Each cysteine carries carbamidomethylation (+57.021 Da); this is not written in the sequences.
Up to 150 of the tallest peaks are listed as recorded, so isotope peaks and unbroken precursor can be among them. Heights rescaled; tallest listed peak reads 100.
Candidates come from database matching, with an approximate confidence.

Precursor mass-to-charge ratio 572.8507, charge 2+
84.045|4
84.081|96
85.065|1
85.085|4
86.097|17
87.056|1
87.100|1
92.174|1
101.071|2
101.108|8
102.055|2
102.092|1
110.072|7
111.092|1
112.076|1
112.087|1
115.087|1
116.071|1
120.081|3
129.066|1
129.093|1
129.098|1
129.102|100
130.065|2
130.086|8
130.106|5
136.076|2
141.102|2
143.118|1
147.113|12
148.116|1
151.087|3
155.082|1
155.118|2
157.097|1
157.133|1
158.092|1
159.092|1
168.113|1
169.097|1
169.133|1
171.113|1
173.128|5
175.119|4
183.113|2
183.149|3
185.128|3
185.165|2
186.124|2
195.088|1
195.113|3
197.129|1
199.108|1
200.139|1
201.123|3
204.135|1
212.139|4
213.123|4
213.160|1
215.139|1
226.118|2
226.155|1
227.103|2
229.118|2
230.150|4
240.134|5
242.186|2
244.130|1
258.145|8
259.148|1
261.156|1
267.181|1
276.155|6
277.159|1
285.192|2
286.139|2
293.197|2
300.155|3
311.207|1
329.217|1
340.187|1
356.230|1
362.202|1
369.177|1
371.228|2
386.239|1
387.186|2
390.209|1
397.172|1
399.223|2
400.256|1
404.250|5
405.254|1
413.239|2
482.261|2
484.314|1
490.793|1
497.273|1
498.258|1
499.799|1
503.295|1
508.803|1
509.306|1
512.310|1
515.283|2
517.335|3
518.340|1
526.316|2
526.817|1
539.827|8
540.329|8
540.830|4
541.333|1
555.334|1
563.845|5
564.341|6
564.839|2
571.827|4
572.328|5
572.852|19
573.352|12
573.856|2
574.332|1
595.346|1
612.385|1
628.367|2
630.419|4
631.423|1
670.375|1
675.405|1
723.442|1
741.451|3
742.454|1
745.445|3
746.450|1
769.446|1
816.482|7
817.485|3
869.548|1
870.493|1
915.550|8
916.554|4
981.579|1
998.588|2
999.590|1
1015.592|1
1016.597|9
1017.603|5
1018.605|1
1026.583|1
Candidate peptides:
1) KTVADILKEK (prob. 99%)
Precursor error: +0.5 ppm
Matched intensity: 74%
Species: Aliivibrio salmonicida
Observed mass: 1143.687 Da
Peak annotations:
- y1, 147.113
- y2, 276.155
- y3, 404.250
- y4, 517.335
- y5, 630.419
- y6, 745.445
- y7, 816.482
- y8, 915.550
- y9, 1016.597
- y9++, 508.803
- b2, 230.150
- b3, 329.217
- b4, 400.256
- b5, 515.283
- b5++, 258.145
- b6, 628.367
- b7, 741.451
- b7++, 371.228
- b8, 869.548
- b9, 998.588
- b9++, 499.799
- y1-H2O, 129.102
- y1-NH3, 130.086
- y3-H2O, 386.239
- b2-H2O, 212.139
- b2-NH3, 213.123
- b3-H2O, 311.207
- b5-H2O, 497.273
- b5-NH3, 498.258
- b7-H2O, 723.442
- b9-H2O++, 490.793
- a1, 101.108
- precursor-H2O++, 563.845
- precursor-NH3++, 564.341
- precursor++, 572.852
- int(VAD), 286.139
- int(ADI), 300.155
- int(TVAD), 387.186
- int(VADI), 399.223
- int(ADIL), 413.239
- int(ILKE), 484.314
- E-H2O immonium, 84.045
- K-NH3 immonium, 84.081
- L/I immonium, 86.097
- E immonium, 102.055
- K-NH3 immonium 13C, 85.085
- L/I immonium 13C, 87.100
- y1-H2O 13C, 130.106
- y1 13C, 148.116
- y2 13C, 277.159
- y3 13C, 405.254
- y9++ 13C, 509.306
- y4 13C, 518.340
- precursor-NH3++ 13C, 564.839
- precursor++ 13C, 573.352
- precursor++ 13C2, 573.856
- y5 13C, 631.423
- b7 13C, 742.454
- y6 13C, 746.450
- y7 13C, 817.485
- y8 13C, 916.554
- b9 13C, 999.590
- y9 13C, 1017.603
- y9 13C2, 1018.605

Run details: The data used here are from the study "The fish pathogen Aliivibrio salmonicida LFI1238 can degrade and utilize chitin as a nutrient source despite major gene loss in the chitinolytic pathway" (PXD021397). Sampled organism(s): Aliivibrio salmonicida LFI1238. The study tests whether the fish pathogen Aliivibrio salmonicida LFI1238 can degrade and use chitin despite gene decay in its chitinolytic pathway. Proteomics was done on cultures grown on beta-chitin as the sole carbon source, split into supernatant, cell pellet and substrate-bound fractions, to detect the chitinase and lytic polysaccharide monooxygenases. Sample conditions: strain: LFI1238; medium: minimal medium with 1% beta-chitin as sole carbon source; time: mid-exponential phase. Protease used: trypsin. How were the spectra acquired? On Q Exactive, using HCD.